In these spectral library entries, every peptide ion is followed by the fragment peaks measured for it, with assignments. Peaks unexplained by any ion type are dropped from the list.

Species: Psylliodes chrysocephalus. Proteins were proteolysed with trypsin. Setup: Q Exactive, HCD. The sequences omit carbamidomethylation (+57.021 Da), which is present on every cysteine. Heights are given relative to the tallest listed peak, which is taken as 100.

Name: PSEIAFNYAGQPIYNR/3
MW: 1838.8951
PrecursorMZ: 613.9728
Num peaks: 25
129.066 7 int AG
136.076 71 Y immonium
175.119 18 y1
183.149 14 int PI-28
186.087 8 int GQ
211.144 7 int PI
250.119 6 int NY-28
262.118 8 int FN
278.113 7 int NY
296.123 5 b3-18
314.134 11 b3
331.684 23 y5(2+)
427.220 11 b4
452.226 17 y3
498.256 17 b5
565.310 9 y4
645.330 18 b6
662.362 100 y5
742.343 10 b7-17
759.366 22 b7
790.414 5 y6
830.415 6 y7-17
847.442 35 y7
918.478 11 y8
922.438 9 b8
Reliability: confident